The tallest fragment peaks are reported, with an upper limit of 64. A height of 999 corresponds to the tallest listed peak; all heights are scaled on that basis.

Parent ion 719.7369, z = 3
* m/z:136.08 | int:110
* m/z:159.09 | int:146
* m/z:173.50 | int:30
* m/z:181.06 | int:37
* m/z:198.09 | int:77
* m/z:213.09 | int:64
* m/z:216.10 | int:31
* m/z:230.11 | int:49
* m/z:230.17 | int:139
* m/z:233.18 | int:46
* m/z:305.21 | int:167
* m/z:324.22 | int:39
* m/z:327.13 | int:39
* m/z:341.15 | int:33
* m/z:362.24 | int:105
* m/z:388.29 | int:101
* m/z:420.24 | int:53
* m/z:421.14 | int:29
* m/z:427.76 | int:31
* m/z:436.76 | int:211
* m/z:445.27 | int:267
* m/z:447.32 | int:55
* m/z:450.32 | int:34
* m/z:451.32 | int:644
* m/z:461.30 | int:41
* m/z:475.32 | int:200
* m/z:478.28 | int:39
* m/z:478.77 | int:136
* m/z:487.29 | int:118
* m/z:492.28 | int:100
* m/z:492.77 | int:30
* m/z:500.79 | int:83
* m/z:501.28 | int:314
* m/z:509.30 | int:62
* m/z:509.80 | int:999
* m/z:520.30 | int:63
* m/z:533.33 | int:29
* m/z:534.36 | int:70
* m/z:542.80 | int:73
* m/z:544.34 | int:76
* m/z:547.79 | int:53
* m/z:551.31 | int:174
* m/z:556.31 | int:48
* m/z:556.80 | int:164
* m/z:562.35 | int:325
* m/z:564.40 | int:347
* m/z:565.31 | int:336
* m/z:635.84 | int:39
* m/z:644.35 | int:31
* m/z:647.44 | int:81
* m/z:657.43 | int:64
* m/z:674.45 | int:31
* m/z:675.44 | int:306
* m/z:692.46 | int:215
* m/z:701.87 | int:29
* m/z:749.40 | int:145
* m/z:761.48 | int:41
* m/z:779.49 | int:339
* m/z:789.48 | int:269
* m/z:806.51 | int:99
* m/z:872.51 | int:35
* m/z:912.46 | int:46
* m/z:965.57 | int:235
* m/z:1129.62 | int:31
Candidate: [TMTpro]-GISYYIGAQSNFTK[TMTpro]
Confidence: 40%
Close rivals: none in contention
Observed mass: 2156.189 Da
Marked peaks:
y1: 451.32
b1: 362.24
b2: 475.32
b3: 562.35
b8: 1129.62
b3-H2O: 544.34
a2: 447.32
a3: 534.36
immonium Y: 136.08
whole tag: 305.21

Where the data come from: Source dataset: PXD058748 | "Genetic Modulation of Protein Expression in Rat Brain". Sample organism: Rattus norvegicus. The sample: material: whole brain. Proteolysis: trypsin. Acquisition details: instrument Orbitrap Fusion, fragmentation HCD.